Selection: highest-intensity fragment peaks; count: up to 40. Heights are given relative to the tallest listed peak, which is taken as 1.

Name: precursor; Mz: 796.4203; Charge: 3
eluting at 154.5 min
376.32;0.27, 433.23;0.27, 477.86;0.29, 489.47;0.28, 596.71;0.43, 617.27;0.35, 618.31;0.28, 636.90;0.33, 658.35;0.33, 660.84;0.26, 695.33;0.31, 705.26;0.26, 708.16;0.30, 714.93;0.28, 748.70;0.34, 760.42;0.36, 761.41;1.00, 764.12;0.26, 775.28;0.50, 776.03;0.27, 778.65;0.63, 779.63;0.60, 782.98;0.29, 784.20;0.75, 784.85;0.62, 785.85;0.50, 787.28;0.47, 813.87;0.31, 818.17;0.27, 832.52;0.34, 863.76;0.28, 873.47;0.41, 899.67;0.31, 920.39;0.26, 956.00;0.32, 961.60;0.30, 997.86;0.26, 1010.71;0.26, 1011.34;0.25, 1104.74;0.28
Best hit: (+229.16)-TTLLSQFDGFSEAPFTLQR (highly likely)
Modifications: a TMT 6/10/11-plex tag on the N-terminus; Chemical formula: C106[13C]4H168N25[15N]O33; Theoretical neutral mass: 2386.2372 Da; Explained intensity: 26%; Observed mass: 2386.239 Da
Annotated peaks: b9^2+ (596.71), b4 (658.35), y6 (761.41), b12^2+ (778.65), b13^2+ (813.87), y7 (832.52), b6 (873.47), y8 (961.60)

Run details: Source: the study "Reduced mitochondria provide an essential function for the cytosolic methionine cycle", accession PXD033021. Sample organism: Paratrimastix pyriformis. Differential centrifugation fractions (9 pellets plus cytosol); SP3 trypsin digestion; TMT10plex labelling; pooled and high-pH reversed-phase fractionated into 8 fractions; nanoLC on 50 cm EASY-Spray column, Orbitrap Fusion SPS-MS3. Cleaved with trypsin. The spectra come from Orbitrap Fusion, and fragmentation was by CID. Fragment m/z values are accurate only to about 0.5.